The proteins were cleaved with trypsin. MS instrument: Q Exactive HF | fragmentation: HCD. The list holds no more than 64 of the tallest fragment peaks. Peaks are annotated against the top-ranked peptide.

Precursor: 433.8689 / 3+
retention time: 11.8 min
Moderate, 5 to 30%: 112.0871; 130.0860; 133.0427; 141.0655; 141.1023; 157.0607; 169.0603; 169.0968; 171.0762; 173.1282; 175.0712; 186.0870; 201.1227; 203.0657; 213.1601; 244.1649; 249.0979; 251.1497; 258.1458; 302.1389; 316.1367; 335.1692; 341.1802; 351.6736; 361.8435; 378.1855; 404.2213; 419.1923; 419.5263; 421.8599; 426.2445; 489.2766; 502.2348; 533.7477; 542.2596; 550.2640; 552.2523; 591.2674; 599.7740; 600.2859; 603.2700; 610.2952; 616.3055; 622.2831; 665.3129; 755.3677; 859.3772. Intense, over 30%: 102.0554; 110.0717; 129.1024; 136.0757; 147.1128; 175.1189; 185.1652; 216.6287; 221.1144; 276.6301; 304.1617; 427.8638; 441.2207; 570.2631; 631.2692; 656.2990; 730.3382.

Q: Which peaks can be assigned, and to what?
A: y(1)+ at 175.1189, y(2)+ at 304.1617, y(3)+ at 441.2207, y(3)++ at 221.1144, y(4)+ at 570.2631, y(5)++ at 335.1692, y(8)++ at 542.2596, y(8)+++ at 361.8435, y(9)++ at 599.7740, b(5)+ at 631.2692, b(5)++ at 316.1367, b(6)+ at 730.3382, b(7)+ at 859.3772, y(4)-H2O+ at 552.2523, y(4)-H2O++ at 276.6301, y(8)-NH3++ at 533.7477, y(9)-NH3++ at 591.2674, a(5)+ at 603.2700, p-H2O+++ at 427.8638, Imm-E at 102.0554, Imm-H at 110.0717, Imm-R-NH3 at 112.0871

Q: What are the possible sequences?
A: TDREEVEHER
Confidence in the match: very strong